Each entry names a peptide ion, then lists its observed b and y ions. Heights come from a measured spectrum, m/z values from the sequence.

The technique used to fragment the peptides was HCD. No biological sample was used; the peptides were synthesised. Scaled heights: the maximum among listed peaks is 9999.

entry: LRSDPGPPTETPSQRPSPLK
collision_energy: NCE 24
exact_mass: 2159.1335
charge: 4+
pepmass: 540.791
msms:
- [285.156, 200, "b5^2"]
- [313.666, 900, "b6^2"]
- [362.193, 1500, "b7^2"]
- [410.719, 200, "b8^2"]
- [472.251, 900, "b4"]
- [479.928, 200, "y13^3"]
- [505.293, 300, "y9^2"]
- [512.279, 4399, "y14^3"]
- [540.609, 200, "b15^3"]
- [555.817, 400, "y10^2"]
- [563.637, 300, "y16^3"]
- [620.338, 500, "y11^2"]
- [626.326, 8300, "b6"]
- [670.862, 900, "y12^2"]
- [719.388, 9999, "y13^2"]
- [767.915, 600, "y14^2"]
- [1009.579, 200, "y9"]

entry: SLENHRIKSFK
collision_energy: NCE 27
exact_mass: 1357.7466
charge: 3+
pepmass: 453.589
msms:
- [147.113, 600, "y1"]
- [201.123, 1800, "b2"]
- [294.181, 200, "y2"]
- [330.166, 200, "b3"]
- [369.188, 300, "b6^2"]
- [381.213, 600, "y3"]
- [389.750, 200, "y6^2"]
- [458.280, 700, "y7^2"]
- [489.778, 300, "b8^2"]
- [509.308, 100, "y4"]
- [515.301, 1999, "y8^2"]
- [533.294, 100, "b9^2"]
- [579.823, 9999, "y9^2"]
- [606.828, 600, "b10^2"]
- [622.392, 100, "y5"]
- [636.365, 1100, "y10^2"]

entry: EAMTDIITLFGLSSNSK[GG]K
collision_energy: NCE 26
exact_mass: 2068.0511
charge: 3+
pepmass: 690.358
msms:
- [147.113, 600, "y1"]
- [201.087, 2099, "b2"]
- [332.127, 400, "b3"]
- [382.698, 500, "y6^2"]
- [389.251, 300, "y2"]
- [439.241, 700, "y7^2"]
- [467.751, 1100, "y8^2"]
- [476.283, 700, "y3"]
- [541.285, 1899, "y9^2"]
- [548.202, 300, "b5"]
- [590.326, 1200, "y4"]
- [597.828, 700, "y10^2"]
- [648.351, 3899, "y11^2"]
- [661.286, 300, "b6"]
- [677.358, 2600, "y5"]
- [704.893, 7499, "y12^2"]
- [761.435, 4599, "y13^2"]
- [764.390, 5497, "y6"]
- [774.370, 300, "b7"]
- [818.949, 8300, "y14^2"]
- [869.473, 9999, "y15^2"]
- [875.418, 400, "b8"]
- [877.474, 1500, "y7"]
- [934.495, 6201, "y8"]
- [934.993, 3999, "y16^2"]
- [970.512, 1200, "y17^2"]
- [1081.564, 3999, "y9"]
- [1192.592, 300, "b11"]
- [1194.648, 800, "y10"]
- [1295.695, 1100, "y11"]

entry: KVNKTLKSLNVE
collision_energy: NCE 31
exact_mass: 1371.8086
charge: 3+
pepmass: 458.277
msms:
- [148.060, 9999, "y1"]
- [228.171, 400, "b2"]
- [247.129, 2099, "y2"]
- [342.214, 400, "b3"]
- [342.724, 200, "b6^2"]
- [406.771, 400, "b7^2"]
- [450.287, 300, "b8^2"]
- [470.309, 1000, "b4"]
- [506.829, 1600, "b9^2"]
- [563.851, 7402, "b10^2"]
- [571.356, 200, "b5"]
- [573.330, 100, "y10^2"]
- [613.385, 2700, "b11^2"]
- [622.864, 100, "y11^2"]
- [684.440, 600, "b6"]
- [689.383, 200, "y6"]
- [802.467, 100, "y7"]
- [812.535, 400, "b7"]
- [1012.651, 200, "b9"]

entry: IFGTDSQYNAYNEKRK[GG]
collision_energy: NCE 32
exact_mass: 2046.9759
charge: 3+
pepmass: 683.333
msms:
- [261.156, 2500, "y1"]
- [318.181, 600, "b3"]
- [417.257, 800, "y2"]
- [476.254, 600, "y6^2"]
- [511.773, 600, "y7^2"]
- [545.352, 1400, "y3"]
- [568.794, 700, "y8^2"]
- [650.326, 1700, "y9^2"]
- [749.346, 800, "b7"]
- [757.871, 3798, "y11^2"]
- [788.437, 2500, "y5"]
- [815.384, 3200, "y12^2"]
- [865.908, 1800, "y13^2"]
- [894.419, 9999, "y14^2"]
- [951.501, 3401, "y6"]
- [967.953, 5097, "y15^2"]
- [1022.538, 3200, "y7"]
- [1136.581, 4299, "y8"]
- [1299.644, 2800, "y9"]
- [1427.703, 600, "y10"]

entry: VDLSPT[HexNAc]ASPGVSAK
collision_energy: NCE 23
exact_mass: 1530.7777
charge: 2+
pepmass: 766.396
msms:
- [215.103, 1100, "b2"]
- [218.150, 200, "y2"]
- [305.182, 1300, "y3"]
- [328.187, 3200, "b3"]
- [415.219, 9999, "b4"]
- [512.271, 200, "b5"]
- [558.325, 3899, "y6"]
- [602.806, 100, "y11^2"]
- [645.357, 2500, "y7"]
- [716.394, 800, "y8"]
- [1204.606, 200, "y11"]

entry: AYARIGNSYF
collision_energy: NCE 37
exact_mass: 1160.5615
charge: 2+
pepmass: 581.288
msms:
- [166.086, 8500, "y1"]
- [235.108, 2400, "b2"]
- [306.145, 500, "b3"]
- [329.150, 1600, "y2"]
- [373.701, 200, "b7^2"]
- [417.217, 200, "b8^2"]
- [462.246, 3798, "b4"]
- [575.330, 500, "b5"]
- [632.352, 1500, "b6"]
- [700.330, 300, "y6"]
- [746.394, 5600, "b7"]
- [833.426, 9999, "b8"]
- [856.431, 800, "y7"]
- [927.468, 4099, "y8"]
- [996.490, 1400, "b9"]
- [1090.532, 400, "y9"]

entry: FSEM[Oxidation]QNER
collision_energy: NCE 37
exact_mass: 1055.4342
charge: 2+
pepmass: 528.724
msms:
- [175.119, 5634, "y1"]
- [235.108, 3999, "b2"]
- [304.162, 2910, "y2"]
- [347.153, 1999, "y5^2"]
- [364.150, 727, "b3"]
- [418.204, 6362, "y3"]
- [455.190, 545, "y7^2"]
- [546.263, 9999, "y4"]
- [693.298, 6728, "y5"]
- [822.341, 5634, "y6"]
- [909.373, 8363, "y7"]